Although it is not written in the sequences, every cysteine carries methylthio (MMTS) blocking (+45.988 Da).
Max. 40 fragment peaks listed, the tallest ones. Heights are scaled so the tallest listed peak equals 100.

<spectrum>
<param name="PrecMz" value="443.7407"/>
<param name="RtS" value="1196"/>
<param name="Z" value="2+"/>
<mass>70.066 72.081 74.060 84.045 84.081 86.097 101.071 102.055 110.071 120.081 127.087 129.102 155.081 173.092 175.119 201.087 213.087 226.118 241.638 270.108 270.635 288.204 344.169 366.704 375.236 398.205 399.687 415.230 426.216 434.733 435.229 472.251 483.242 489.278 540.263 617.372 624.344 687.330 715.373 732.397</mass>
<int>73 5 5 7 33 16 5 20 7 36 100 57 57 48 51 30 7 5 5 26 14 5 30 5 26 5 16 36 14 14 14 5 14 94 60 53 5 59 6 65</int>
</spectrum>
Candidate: GPDKNSLR
Match probability: 0.99
PTMs: none
Theoretical neutral mass: 885.4668 Da
Precursor error: +0.0 ppm
Intensity explained: 61%
Backbone bonds with an ion: 7 of 7
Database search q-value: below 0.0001
Protein: Protein LDB19 (LDB19, Q12502)
Residues: 273-280
Protein's organism: Saccharomyces cerevisiae
Precursor neutral mass: 885.467 Da
Fragment matches:
- a2, 127.087
- y4, 489.278
- imm P, 70.066
- y6, 732.397
- b2, 155.081
- y5, 617.372
- y1, 175.119
- y7++, 415.230
- imm K-NH3, 84.081
- y3, 375.236
- b3, 270.108
- imm L/I, 86.097
- prec-NH3++, 435.229
- prec-H2O++, 434.733
- internal-PD, 213.087
- y6-NH3, 715.373
- y6++, 366.704
- y4-NH3, 472.251
- y2, 288.204
- b4, 398.205

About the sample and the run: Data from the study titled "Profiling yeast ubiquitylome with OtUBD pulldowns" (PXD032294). This sample is of Saccharomyces cerevisiae origin. Sample conditions: material: whole cell lysate, affinity pulldown eluate; medium: YPD; time: mid-exponential phase. Digestion of the proteins employed trypsin. MS instrument: Q Exactive.